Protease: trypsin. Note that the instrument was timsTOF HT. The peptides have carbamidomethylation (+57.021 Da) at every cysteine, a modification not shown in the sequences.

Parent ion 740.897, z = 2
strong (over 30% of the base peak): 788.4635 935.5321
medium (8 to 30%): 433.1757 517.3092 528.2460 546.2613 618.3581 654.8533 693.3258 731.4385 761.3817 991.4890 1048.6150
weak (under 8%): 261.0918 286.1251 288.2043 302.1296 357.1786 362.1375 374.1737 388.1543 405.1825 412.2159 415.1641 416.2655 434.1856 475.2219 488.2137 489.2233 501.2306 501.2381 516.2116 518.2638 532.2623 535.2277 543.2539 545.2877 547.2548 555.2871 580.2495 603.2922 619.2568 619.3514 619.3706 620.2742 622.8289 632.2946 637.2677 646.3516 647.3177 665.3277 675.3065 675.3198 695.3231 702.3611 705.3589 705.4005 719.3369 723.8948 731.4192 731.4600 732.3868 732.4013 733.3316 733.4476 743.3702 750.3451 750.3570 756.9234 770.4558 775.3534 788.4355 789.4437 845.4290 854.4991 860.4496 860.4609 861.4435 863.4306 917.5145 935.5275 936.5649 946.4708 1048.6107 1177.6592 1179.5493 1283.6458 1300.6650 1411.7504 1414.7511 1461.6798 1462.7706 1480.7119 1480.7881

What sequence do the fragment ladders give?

The precursor's neutral mass is 1479.779 Da, given m/z 740.897 and charge 2+.

y series, read from the C-terminus, starting from water plus a proton (19.018):
y2 288.2043: +269.1865 = a gap consistent with L/I + R
y3 416.2655: +128.0612 = Q
y4 517.3092: +101.0437 = T
y5 618.3581: +101.0489 = T
y6 731.4385: +113.0804 = L/I
y7 788.4635: +57.0250 = G
y8 935.5321: +147.0686 = F
y9 1048.6150: +113.0829 = L/I
y10 1177.6592: +129.0442 = E
The last y ion falls 303.13 short of MH+, which corresponds to a gap consistent with M(+15.99) + R

Take a proton (1.007) as the start and read the b series from the N-terminus:
b 433.1757: +432.1684 = a gap of unknown composition
b 546.2613: +113.0856 = L/I
b 693.3258: +147.0645 = F
b 750.3451: +57.0193 = G
b 863.4306: +113.0855 = L/I

So far the sequence reads [303.13 Da]ELFGLTTQ[269.1865 Da], with masses in place of the unread parts. I and L are not distinguished.

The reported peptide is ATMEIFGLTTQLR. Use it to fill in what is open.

303.13 = ATM (calculated 303.125)
269.1865 = LR (calculated 269.185)
Calculated mass 1479.776 Da; observed 1479.779 Da.

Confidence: 0.99
Peak identities: 288.2043 y2, 416.2655 y3, 517.3092 y4, 618.3581 y5, 731.4385 y6, 788.4635 y7, 935.5321 y8, 1048.6150 y9, 1177.6592 y10, 654.8533 y11^2, 433.1757 b4, 546.2613 b5, 693.3258 b6, 750.3451 b7, 863.4306 b8, 770.4558 y7-H2O, 917.5145 y8-H2O, 286.1251 b3-H2O, 415.1641 b4-H2O, 528.2460 b5-H2O, 675.3198 b6-H2O, 845.4290 b8-H2O, 946.4708 b9-H2O, 405.1825 a4, 518.2638 a5, 732.3868 p-NH3^2, 1480.7881 p, 261.0918 internal ME, 362.1375 internal TME, 374.1737 internal MEI, 475.2219 internal TMEI
Further peaks fit a co-eluting peptide: GELGMMVGTLEEGR (2+, m/z 739.85): 357.1786 b4, 619.2568 b6, 761.3817 y7, 775.3534 b8, 860.4496 y8, 991.4890 y9, 1179.5493 y11